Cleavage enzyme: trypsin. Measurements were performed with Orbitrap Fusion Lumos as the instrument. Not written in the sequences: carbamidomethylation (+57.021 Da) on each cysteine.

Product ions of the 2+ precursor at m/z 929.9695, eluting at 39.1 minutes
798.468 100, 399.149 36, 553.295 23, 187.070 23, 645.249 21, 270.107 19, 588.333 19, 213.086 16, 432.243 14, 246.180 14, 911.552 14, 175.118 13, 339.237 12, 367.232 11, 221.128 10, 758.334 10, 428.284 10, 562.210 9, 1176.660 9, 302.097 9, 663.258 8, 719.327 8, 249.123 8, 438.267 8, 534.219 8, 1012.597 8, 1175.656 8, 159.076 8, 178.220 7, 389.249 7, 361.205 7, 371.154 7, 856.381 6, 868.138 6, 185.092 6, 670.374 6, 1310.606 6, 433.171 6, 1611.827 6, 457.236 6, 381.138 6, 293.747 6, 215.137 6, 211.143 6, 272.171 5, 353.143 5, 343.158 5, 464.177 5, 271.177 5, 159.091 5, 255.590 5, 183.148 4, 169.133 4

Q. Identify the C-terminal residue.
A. K, lysine.

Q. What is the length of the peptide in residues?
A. 18 residues.

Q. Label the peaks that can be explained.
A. y2 (246.180); y3 (361.205); y4 (432.243); y6 (588.333); y8 (798.468); y9 (911.552); y10 (1012.597); y11 (1175.656); b2 (187.070); a2 (159.076); int. PDG (270.107); int. DGE (302.097); int. GVAD (343.158); int. PLGV (367.232); int. PDGE (399.149); int. PLGVA (438.267); int. PLGVAD (553.295); int. PDGEY (562.210); int. PDGEYT (663.258); y11 M+1 (1176.660)

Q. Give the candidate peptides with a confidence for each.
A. GEVPDGEYTIPLGVADVK [very strong, 99%]

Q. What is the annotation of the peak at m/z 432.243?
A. m/z 432.243 is labelled y4, which refers to the last 4 residues (ADVK), charge 1+.

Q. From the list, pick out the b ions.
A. b2.

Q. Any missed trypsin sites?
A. It has none.

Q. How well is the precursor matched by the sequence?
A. The error is -6.2 ppm, given a calculated m/z of 929.9753.